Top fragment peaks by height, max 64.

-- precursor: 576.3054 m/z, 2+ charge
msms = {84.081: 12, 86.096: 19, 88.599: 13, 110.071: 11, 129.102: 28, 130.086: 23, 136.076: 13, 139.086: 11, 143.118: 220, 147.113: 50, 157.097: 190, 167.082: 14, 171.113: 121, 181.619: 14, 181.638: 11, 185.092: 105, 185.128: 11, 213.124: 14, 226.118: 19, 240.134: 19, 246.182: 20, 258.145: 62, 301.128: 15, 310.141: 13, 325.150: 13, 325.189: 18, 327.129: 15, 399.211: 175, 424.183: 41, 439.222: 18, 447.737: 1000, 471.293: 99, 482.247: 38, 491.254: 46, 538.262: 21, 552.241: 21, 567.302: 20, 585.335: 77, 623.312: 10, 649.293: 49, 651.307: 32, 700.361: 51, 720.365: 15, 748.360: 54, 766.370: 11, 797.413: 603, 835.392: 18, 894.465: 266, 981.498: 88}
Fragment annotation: y1 +K (147.11); y2 +V (246.18); y4 +PQ (471.29); y5 +N (585.34); y6 +D (700.36); y7 +P (797.41); y7^2+ (399.21); y8 +P (894.47); y8^2+ (447.74); y9 +S (981.50); y9^2+ (491.25); b2 +GI (171.11); b3 +S (258.15); y1-18 (129.10); y1-17 (130.09); y8-17^2+ (439.22); y9-18^2+ (482.25); b3-18 (240.13); a2 (143.12); precursor-18^2+ (567.30); internal-SP-28 (157.10); internal-SP-18 (167.08); internal-SP (185.09); internal-PQ (226.12); internal-PPD (310.14); internal-PQV (325.19); internal-PDN (327.13); internal-PPDN (424.18); internal-PDNPQ (552.24); internal-PPDNPQ (649.29); internal-PDNPQV (651.31); K-17 immonium (84.08); L/I immonium (86.10)
Best match: GISPPDNPQVK (99%)
Modifications: none | Formula: C50H82N14O17 | Theoretical neutral mass: 1150.5982 Da | Error: -1.7 ppm | Share of listed intensity explained: 93% | Bonds covered: 8 of 10 | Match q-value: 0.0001 | Precursor neutral mass: 1150.596 Da | Order not shown by the fragments: G1-I2, P8-Q9

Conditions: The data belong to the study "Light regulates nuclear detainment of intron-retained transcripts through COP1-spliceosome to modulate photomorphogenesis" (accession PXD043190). The origin of the sample is Arabidopsis thaliana. The sample: genotype: DCS3 overexpression (HA tag); treatment: immunoprecipitation bait DCS3 (HA tag). Digest: trypsin. Instrument: Orbitrap Fusion, HCD.